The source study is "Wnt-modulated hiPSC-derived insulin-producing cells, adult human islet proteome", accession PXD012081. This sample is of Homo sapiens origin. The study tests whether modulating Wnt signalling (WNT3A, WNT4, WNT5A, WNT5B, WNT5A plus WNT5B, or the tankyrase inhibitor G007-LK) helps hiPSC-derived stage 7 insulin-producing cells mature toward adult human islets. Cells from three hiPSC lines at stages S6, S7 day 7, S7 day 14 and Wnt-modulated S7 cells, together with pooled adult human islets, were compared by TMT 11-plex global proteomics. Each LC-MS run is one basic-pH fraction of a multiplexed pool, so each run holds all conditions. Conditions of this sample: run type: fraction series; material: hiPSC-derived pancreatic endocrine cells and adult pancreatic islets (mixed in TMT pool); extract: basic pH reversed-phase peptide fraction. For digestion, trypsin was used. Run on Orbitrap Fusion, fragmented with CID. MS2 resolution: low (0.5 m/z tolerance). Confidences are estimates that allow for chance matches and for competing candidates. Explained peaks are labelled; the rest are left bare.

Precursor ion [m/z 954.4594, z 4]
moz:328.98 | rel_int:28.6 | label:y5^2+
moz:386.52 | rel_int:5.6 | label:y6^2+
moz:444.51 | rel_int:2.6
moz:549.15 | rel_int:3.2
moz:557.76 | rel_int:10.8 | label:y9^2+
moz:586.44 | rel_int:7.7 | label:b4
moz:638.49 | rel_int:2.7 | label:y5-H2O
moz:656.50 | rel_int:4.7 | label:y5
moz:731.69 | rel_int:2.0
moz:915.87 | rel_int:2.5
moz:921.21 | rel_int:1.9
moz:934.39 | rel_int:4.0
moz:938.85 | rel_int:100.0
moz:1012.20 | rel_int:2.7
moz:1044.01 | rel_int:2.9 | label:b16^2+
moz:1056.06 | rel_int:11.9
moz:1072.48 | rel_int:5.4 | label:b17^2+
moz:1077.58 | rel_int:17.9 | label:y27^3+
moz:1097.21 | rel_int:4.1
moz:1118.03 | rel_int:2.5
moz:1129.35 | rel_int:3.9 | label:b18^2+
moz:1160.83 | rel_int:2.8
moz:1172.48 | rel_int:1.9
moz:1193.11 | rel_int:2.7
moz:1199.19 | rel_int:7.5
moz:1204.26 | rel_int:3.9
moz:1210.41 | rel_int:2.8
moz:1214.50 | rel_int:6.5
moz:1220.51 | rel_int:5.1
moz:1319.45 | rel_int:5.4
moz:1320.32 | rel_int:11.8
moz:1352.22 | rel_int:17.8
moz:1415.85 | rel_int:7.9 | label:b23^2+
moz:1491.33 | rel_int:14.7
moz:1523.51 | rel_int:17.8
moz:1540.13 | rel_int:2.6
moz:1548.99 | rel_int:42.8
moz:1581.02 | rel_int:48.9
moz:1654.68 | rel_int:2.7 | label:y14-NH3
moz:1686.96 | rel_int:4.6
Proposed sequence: (tmt)-AVGEPM(ox)RPLAEEC(cam)C(cam)QLGLGLC(cam)DQVDDPDLRR
Reliability: 90%
Modifications: a TMT 6/10/11-plex tag on the N-terminus, oxidation on M6, carbamidomethylation on C13, carbamidomethylation on C14 and carbamidomethylation on C21
Intensity explained: 23%
Bond coverage: 8 of 30
Protein's organism: Homo sapiens
Residues the ladder does not order: A1-E4, P5-L16, G19-D22, V24-D25, P27-R31